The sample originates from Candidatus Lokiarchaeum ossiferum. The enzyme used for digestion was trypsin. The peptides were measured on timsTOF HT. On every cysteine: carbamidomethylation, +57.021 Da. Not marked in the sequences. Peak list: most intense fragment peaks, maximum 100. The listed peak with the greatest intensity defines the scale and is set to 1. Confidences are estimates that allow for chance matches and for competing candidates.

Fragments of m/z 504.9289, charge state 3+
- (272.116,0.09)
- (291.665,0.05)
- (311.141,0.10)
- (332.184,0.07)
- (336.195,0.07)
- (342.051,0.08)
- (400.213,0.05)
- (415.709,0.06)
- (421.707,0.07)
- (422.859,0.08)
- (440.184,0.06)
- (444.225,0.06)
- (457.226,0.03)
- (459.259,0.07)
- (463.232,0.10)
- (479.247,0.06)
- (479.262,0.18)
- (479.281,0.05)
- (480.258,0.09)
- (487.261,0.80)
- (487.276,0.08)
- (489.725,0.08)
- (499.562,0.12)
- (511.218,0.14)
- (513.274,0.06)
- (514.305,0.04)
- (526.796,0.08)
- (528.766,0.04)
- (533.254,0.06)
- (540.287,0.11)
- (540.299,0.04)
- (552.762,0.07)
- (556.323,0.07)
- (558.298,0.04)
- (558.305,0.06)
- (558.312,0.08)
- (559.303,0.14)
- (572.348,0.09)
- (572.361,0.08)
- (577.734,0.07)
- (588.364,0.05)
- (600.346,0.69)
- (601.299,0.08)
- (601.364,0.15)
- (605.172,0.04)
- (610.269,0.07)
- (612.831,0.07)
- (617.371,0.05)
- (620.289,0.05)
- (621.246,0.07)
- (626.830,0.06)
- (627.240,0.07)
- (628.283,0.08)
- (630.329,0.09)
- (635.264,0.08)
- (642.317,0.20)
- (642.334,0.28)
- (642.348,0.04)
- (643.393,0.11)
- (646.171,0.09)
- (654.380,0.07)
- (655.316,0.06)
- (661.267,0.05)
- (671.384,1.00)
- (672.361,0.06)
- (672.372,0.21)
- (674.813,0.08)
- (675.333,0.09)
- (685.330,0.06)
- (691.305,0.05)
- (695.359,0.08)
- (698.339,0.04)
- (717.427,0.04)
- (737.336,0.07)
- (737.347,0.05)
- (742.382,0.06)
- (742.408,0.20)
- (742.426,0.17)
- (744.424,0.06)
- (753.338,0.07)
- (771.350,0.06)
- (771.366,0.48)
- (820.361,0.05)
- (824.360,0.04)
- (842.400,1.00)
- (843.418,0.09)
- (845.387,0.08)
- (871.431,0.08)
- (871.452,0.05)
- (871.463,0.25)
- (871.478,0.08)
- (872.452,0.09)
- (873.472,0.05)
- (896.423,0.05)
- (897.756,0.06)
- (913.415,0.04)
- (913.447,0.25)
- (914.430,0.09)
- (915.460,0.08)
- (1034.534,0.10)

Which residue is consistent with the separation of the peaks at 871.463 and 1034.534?
For a gap of 163.071, the match is tyrosine (Y), with residue mass 163.063.

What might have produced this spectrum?
ARTGTIAAEYFANK, 0.99

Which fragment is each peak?
311.14 -> internal-YF, 336.20 -> b7^2, 421.71 -> y7^2, 440.18 -> internal-EYF, 457.23 -> y8^2, 479.26 -> y4, 487.26 -> b5, 511.22 -> internal-AEYF, 572.35 -> a6, 600.35 -> b6, 626.83 -> b12^2, 642.32 -> y5, 643.39 -> a7, 671.38 -> b7, 675.33 -> b13-NH3^2, 742.43 -> b8, 771.37 -> y6, 842.40 -> y7, 871.46 -> b9, 896.42 -> y8-NH3, 913.45 -> y8, 1034.53 -> b10